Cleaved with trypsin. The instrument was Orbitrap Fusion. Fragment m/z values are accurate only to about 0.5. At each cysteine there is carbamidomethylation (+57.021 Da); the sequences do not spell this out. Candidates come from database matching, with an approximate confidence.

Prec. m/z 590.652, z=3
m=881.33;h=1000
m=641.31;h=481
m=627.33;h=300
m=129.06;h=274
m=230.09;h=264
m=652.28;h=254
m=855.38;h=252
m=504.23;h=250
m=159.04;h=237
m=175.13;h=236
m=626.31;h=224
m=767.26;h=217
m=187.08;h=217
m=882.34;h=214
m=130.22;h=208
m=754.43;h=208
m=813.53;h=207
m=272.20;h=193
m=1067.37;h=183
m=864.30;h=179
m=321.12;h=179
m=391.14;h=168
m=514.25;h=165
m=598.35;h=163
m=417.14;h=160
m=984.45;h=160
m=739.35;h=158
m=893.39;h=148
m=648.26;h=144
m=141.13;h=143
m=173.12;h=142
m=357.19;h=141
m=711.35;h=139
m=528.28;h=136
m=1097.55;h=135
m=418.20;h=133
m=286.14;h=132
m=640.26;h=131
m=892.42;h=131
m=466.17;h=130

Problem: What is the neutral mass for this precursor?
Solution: Neutral mass: 1768.934 Da; formula: (m/z − 1.00728) × 3.

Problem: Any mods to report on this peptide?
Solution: Negative.

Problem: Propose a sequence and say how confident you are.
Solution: KSIQDTLETLHLSER 99%

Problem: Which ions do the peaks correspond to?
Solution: 175.13 [y1] | 286.14 [y2-H2O or y7+++] | 321.12 [y5++] | 391.14 [y3] | 504.23 [y4] | 641.31 [y5] | 648.26 [y11-H2O++] | 754.43 [y6] | 855.38 [y7] | 984.45 [y8] | 1097.55 [y9]

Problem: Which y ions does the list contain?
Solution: y1, y3, y4, y5, y6, y7, y8 and y9.